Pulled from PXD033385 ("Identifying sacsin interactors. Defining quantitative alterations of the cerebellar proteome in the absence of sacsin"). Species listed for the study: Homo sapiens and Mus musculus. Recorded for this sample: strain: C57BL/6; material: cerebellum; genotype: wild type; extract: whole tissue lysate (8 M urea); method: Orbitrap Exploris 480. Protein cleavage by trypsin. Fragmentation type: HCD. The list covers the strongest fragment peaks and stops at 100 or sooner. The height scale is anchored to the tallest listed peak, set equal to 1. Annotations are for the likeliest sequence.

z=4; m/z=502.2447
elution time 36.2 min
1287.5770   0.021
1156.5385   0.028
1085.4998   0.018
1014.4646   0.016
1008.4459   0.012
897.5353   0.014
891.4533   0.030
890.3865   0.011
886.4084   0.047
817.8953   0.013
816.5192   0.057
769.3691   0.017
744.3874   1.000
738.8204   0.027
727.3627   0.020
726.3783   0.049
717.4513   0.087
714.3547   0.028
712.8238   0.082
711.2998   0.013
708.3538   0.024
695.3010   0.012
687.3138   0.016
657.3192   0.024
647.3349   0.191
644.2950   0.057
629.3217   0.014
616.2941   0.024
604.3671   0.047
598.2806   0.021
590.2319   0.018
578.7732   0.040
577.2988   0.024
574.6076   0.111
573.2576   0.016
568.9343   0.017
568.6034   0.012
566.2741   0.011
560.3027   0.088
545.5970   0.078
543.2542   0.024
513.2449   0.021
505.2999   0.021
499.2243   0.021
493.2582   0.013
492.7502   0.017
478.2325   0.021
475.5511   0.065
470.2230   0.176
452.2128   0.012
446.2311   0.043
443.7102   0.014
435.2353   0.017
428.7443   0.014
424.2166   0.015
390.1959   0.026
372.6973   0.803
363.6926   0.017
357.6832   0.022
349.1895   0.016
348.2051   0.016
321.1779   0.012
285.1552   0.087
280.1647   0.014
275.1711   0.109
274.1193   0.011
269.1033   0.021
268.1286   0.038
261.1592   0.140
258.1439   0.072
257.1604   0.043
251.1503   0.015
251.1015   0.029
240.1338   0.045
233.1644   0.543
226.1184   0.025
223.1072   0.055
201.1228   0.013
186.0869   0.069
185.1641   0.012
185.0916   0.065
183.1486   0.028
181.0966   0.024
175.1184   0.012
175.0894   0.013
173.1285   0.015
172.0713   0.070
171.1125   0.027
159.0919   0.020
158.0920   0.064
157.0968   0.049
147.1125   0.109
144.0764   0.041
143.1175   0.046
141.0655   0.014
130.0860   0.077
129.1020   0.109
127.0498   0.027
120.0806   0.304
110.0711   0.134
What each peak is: y(1) +K (147.1125) | y(3) +CV (349.1895) | y(4) +E (478.2325) | y(5) +V (577.2988) | y(6) +H (714.3547) | y(6)^2 (357.6832) | y(8) +GD (886.4084) | y(8)^2 (443.7102) | y(9) +Q (1014.4646) | y(10) +A (1085.4998) | y(10)^2 (543.2542) | y(11) +A (1156.5385) | y(11)^2 (578.7732) | y(12) +M (1287.5770) | y(12)^2 (644.2950) | y(13)^2 +H (712.8238) | y(13)^3 (475.5511) | y(14)^2 +L (769.3691) | y(14)^3 (513.2449) | y(15)^2 +P (817.8953) | y(15)^3 (545.5970) | y(16)^3 +S (574.6076) | b(2) +NG (172.0713) | b(3) +L (285.1552) | y(1)-18 (129.1020) | y(1)-17 (130.0860) | y(9)-17^2 (499.2243) | b(3)-17 (268.1286) | b(5)-17 (452.2128) | a(2) (144.0764) | a(3) (257.1604) | int GLS-18 (240.1338) | int GLS (258.1439) | int MAA (274.1193) | int PLH (348.2051) | int SPLH (435.2353) | H immonium (110.0711)
Proposed peptides: {"NGLSPLHMAAQGDHVECVK": "99%"}
Molecular formula: C84H136N26O27S2; Calculated monoisotopic mass: 2004.9510 Da; Explained intensity: 26%; Backbone bonds with an ion: 15 of 18; Observed mass: 2004.950 Da; Order taken from the database: N1-G2, G12-D13, C17-V18